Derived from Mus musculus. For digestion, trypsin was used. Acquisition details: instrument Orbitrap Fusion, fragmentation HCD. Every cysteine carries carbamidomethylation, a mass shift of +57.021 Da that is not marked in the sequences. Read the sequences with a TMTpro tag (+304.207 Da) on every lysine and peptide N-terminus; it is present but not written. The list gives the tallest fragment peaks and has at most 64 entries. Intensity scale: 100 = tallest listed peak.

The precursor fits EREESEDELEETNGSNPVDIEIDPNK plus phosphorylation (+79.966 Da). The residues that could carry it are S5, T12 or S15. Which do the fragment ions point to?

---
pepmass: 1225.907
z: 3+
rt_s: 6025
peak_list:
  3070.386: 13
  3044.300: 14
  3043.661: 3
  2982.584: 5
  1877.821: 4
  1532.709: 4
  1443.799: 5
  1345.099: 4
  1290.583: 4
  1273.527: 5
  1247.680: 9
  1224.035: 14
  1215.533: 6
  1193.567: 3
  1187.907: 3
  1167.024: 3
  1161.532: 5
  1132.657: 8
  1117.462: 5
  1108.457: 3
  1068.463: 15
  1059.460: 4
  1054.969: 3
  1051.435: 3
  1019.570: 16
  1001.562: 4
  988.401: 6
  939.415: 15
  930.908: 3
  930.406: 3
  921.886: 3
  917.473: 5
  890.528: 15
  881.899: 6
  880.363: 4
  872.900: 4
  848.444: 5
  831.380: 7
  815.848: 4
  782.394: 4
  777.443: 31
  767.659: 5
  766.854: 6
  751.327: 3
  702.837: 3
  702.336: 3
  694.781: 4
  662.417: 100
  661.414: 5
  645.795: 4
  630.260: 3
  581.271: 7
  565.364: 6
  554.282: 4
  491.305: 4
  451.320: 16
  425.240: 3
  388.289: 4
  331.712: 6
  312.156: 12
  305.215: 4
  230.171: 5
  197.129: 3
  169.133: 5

Position of the modification: S5. Written out: EREES(+79.97)EDELEETNGSNPVDIEIDPNK. Fits S5, not T12: b8^2 at 694.781, b10^2 at 815.848 and b11^2 at 880.363. S5 accounts for b8^2 at 694.781, b10^2 at 815.848 and b11^2 at 880.363, which S15 cannot do.

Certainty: 99%
Identified fragments: 169.133 = internal-PV-28 | 197.129 = internal-PV | 305.215 = intact tag | 312.156 = internal-PVD | 331.712 = y3^2 | 425.240 = internal-PVDI | 451.320 = y1 | 554.282 = internal-PVDIE | 565.364 = y2 | 581.271 = b7-98^2 | 630.260 = b7^2 | 645.795 = b8-98^2 | 662.417 = y3 | 694.781 = b8^2 | 702.336 = b9-98^2 | 702.837 = b9-98^2 13C | 751.327 = b9^2 | 766.854 = b10-98^2 | 777.443 = y4 | 815.848 = b10^2 | 831.380 = b11-98^2 | 848.444 = b4 | 880.363 = b11^2 | 881.899 = b12-98^2 | 890.528 = y5 | 917.473 = b5-98 | 921.886 = b12-18^2 | 1001.562 = y6-18 | 1019.570 = y6 | 1051.435 = b15-17^2 | 1132.657 = y7 | 1161.532 = b7-98 | 1247.680 = y8 | 1290.583 = b8-98 | 1443.799 = y10 | 1532.709 = b10-98